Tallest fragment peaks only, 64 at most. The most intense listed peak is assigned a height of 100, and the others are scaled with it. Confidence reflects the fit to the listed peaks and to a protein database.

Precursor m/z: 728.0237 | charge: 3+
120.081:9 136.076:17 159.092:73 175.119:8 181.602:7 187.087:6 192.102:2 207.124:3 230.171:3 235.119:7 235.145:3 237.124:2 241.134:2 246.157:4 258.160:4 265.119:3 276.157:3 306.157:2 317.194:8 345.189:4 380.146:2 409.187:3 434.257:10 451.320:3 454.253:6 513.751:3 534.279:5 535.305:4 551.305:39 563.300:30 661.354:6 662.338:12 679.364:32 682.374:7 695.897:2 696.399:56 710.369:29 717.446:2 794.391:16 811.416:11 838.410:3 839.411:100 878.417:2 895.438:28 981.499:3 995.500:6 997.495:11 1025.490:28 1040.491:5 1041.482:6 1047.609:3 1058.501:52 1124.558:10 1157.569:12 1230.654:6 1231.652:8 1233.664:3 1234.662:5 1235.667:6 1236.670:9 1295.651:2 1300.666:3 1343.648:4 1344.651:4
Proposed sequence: [TMTpro]-EEFEWVYTDQPHAAR
Probability correct: 99%
PTMs: a TMTpro tag on the N-terminus; Precursor error: +1.9 ppm; Share of listed intensity explained: 79%; Cleavages seen: 14 of 14; From protein: Sphingolipid delta(4)-desaturase DES1 (Degs1, O09005); Residues: 8-22; Taxon: Mus musculus; Order taken from the database: none
Matched peaks: y1+ (175.119), y2+ (246.157), y3+ (317.194), y4+ (454.253), y5+ (551.305), y5++ (276.157), y6+ (679.364), y7+ (794.391), y8+ (895.438), y9+ (1058.501), y10+ (1157.569), y11+ (1343.648), b1+ (434.257), b2+ (563.300), b3+ (710.369), b4+ (839.411), b5+ (1025.490), b6+ (1124.558), y5-NH3+ (534.279), y6-NH3+ (662.338), y8-NH3+ (878.417), y9-H2O+ (1040.491), y9-NH3+ (1041.482), a2+ (535.305), a3+ (682.374), a4+ (811.416), a5+ (997.495), PH-CO internal (207.124), PH internal (235.119), YT-CO internal (237.124), YT internal (265.119), PHA internal (306.157), YTD internal (380.146), imm F (120.081), imm Y (136.076), imm W (159.092), y11+ M+1 (1344.651)

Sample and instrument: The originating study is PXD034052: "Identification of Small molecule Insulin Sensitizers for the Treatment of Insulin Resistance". Source species: Mus musculus. The sample: multiplex: pooled TMTpro-16plex channels of mixed experimental conditions. Digestion: trypsin. The instrument was Orbitrap Eclipse, and the fragmentation method was HCD.